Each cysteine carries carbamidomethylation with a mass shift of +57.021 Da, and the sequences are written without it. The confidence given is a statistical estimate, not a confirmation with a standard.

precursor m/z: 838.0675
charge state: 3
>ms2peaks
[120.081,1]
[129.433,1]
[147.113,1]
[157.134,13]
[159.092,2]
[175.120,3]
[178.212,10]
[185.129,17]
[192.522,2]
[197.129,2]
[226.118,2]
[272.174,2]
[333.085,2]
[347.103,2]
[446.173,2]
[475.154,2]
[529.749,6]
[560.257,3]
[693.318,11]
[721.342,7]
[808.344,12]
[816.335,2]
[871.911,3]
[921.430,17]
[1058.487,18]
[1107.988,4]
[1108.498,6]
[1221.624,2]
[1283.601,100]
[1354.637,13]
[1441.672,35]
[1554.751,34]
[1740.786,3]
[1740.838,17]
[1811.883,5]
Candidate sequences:
1. LALGCDAAWLSAPQHLDMMNAAR [99%]
Modifications: only the fixed ones
Calculated mass: 2511.1821 Da
Precursor error: -0.6 ppm
Intensity explained: 91%
Backbone bonds with an ion: 13 of 22
Protein: Tripeptidyl-peptidase 2 (LOC113501996, A0A7E5WG84)
Organism: Trichoplusia ni
Measured neutral mass: 2511.181 Da
Peak assignments: 157.134 a2; 159.092 imm(W); 175.120 y1; 185.129 b2; 226.118 int. PQ; 333.085 int. GCD; 347.103 int. CDA; 446.173 int. LGCD; 529.749 y9^2; 693.318 y6; 721.342 y13^2; 808.344 y7; 921.430 y8; 1058.487 y9; 1107.988 y20^2; 1108.498 y20^2 M+1; 1283.601 y11; 1354.637 y12; 1441.672 y13; 1554.751 y14; 1740.838 y15; 1811.883 y16

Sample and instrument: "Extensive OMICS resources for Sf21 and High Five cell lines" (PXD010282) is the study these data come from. The study covers Spodoptera frugiperda and Trichoplusia ni. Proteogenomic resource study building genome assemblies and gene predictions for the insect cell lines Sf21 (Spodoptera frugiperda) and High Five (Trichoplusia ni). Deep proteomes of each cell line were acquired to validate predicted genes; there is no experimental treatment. Sample details: strain: High Five; material: cells; extract: tryptic peptides, high pH reversed-phase prefractionated; method: MaxQuant Andromeda peak list, HCD FTMS. The digestion used trypsin. Note that fragments of known charge are reported as if singly charged.